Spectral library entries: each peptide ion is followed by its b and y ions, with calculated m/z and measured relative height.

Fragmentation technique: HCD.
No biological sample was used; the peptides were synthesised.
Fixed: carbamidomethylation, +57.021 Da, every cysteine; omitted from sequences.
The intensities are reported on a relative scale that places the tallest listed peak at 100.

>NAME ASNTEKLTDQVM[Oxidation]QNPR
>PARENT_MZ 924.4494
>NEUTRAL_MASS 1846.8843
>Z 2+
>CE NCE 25
175.119  3 "y1+"; 272.172  38 "y2+"; 273.119  3 "b3+"; 374.167  12 "b4+"; 386.215  17 "y3+"; 503.210  25 "b5+"; 514.273  12 "y4+"; 631.305  14 "b6+"; 661.309  22 "y5+"; 673.348  38 "y11++";
737.870  13 "y12++"; 744.389  52 "b7+"; 760.377  14 "y6+"; 788.393  12 "y13++"; 845.415  36 "y14++"; 845.436  36 "b8+"; 888.436  100 "y7+"; 888.931  8 "y15++"; 960.463  83 "b9+"; 1003.463  28 "y8+";
1088.522  6 "b10+"; 1104.510  59 "y9+"; 1187.590  10 "b11+"; 1217.594  43 "y10+"; 1334.626  3 "b12+"; 1345.689  13 "y11+"; 1462.684  4 "b13+"; 1474.732  5 "y12+"; 1576.727  9 "b14+"
//

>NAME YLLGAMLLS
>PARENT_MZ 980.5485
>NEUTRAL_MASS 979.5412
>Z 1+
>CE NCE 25
219.134  2 "y2+"; 277.155  5 "b2+"; 332.218  1 "y3+"; 390.239  5 "b3+"; 447.260  3 "b4+"; 463.258  4 "y4+"; 518.297  22 "b5+"; 534.296  2 "y5+"; 591.317  2 "y6+"; 649.338  80 "b6+";
704.401  9 "y7+"; 762.422  100 "b7+"; 875.506  40 "b8+"
//

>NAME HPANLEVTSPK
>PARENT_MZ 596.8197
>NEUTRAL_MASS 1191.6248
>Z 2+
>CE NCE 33
147.113  32 "y1+"; 235.119  99 "b2+"; 244.166  100 "y2+"; 306.156  4 "b3+"; 331.198  25 "y3+"; 432.245  16 "y4+"; 528.290  75 "y10++"; 531.314  15 "y5+"; 533.283  8 "b5+"; 660.356  13 "y6+";
662.326  13 "b6+"; 761.394  9 "b7+"; 773.440  6 "y7+"; 887.483  48 "y8+"; 949.474  12 "b9+"; 958.520  47 "y9+"; 1055.573  51 "y10+"
//

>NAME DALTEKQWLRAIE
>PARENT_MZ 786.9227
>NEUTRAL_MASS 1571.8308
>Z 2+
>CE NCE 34
148.060  8 "y1+"; 187.071  37 "b2+"; 261.145  6 "y2+"; 300.155  32 "b3+"; 401.203  21 "b4+"; 488.283  26 "y4+"; 522.303  14 "y8++"; 530.246  4 "b5+"; 586.825  3 "y9++"; 601.367  22 "y5+";
621.336  19 "b10++"; 637.349  13 "y10++"; 656.854  14 "b11++"; 693.891  11 "y11++"; 713.396  12 "b12++"; 729.409  10 "y12++"; 786.399  14 "b7+"; 787.446  100 "y6+"; 915.505  66 "y7+"; 972.479  4 "b8+";
1043.600  47 "y8+"; 1085.563  2 "b9+"; 1172.642  31 "y9+"; 1273.690  35 "y10+"; 1386.774  3 "y11+"
//

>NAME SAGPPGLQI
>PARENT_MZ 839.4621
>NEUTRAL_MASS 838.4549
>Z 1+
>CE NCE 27
159.076  1 "b2+"; 216.098  2 "b3+"; 260.160  3 "y2+"; 313.151  7 "b4+"; 373.245  1 "y3+"; 410.203  5 "b5+"; 467.225  10 "b6+"; 527.319  23 "y5+"; 580.309  56 "b7+"; 624.372  100 "y6+";
681.393  63 "y7+"; 708.367  32 "b8+"; 752.430  2 "y8+"
//

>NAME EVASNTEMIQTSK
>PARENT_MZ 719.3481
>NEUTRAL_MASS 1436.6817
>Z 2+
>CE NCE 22
147.113  7 "y1+"; 229.118  58 "b2+"; 234.145  21 "y2+"; 300.155  25 "b3+"; 335.193  45 "y3+"; 387.187  11 "b4+"; 463.251  61 "y4+"; 501.230  8 "b5+"; 526.258  7 "y9++"; 569.774  18 "y10++";
576.335  30 "y5+"; 602.278  10 "b6+"; 605.293  61 "y11++"; 654.827  6 "y12++"; 707.376  48 "y6+"; 731.321  5 "b7+"; 836.418  54 "y7+"; 862.361  5 "b8+"; 937.466  66 "y8+"; 975.445  11 "b9+";
1051.509  51 "y9+"; 1103.504  10 "b10+"; 1138.541  73 "y10+"; 1204.551  5 "b11+"; 1209.578  100 "y11+"; 1291.583  3 "b12+"
//

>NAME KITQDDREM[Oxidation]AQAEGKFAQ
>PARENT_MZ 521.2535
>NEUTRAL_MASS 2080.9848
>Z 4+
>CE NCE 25
147.076  48 "y1+"; 218.114  4 "y2+"; 242.186  5 "b2+"; 375.693  12 "y7++"; 378.513  16 "b9+++"; 402.192  15 "b10+++"; 444.879  27 "b11+++"; 468.558  13 "b12+++"; 493.749  13 "b8++"; 550.298  81 "y5+";
567.266  50 "b9++"; 602.785  89 "b10++"; 622.300  5 "b16+++"; 645.979  27 "b17+++"; 651.971  5 "y17+++"; 666.814  100 "b11++"; 679.341  48 "y6+"; 702.333  63 "b12++"; 750.378  59 "y7+"; 795.365  6 "b14++"
//

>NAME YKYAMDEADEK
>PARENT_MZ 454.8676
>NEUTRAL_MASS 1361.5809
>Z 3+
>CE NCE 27
147.113  31 "y1+"; 231.613  4 "y4++"; 263.637  2 "b4++"; 276.155  62 "y2+"; 292.166  18 "b2+"; 296.135  1 "y5++"; 329.157  2 "b5++"; 353.648  5 "y6++"; 386.670  16 "b6++"; 391.182  55 "y3+";
419.168  3 "y7++"; 451.192  6 "b7++"; 462.219  95 "y4+"; 526.266  29 "b4+"; 536.219  2 "y9++"; 591.262  65 "y5+"; 600.266  17 "y10++"; 657.307  7 "b5+"; 706.289  100 "y6+"; 772.333  16 "b6+";
837.329  12 "y7+"; 901.376  5 "b7+"; 908.367  6 "y8+"; 972.413  1 "b8+"; 1071.430  4 "y9+"
//

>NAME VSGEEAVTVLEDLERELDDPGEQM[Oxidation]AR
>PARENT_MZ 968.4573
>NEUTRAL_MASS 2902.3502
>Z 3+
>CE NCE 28
175.119  4 "y1+"; 187.108  16 "b2+"; 244.129  5 "b3+"; 373.172  19 "b4+"; 402.687  10 "y7++"; 502.214  10 "b5+"; 521.250  5 "y4+"; 573.251  41 "b6+"; 574.256  9 "y10++"; 672.320  20 "b7+";
707.314  4 "y6+"; 773.368  9 "b8+"; 804.367  82 "y7+"; 837.891  11 "y14++"; 872.436  7 "b9+"; 895.405  11 "y15++"; 919.394  23 "y8+"; 959.926  25 "y16++"; 1016.468  52 "y17++"; 1066.002  26 "y18++";
1116.526  100 "y19++"; 1166.060  51 "y20++"; 1201.579  40 "y21++"; 1229.590  6 "b12+"; 1266.100  24 "y22++"; 1330.621  9 "y23++"; 1359.132  24 "y24++"; 1402.648  15 "y25++"
//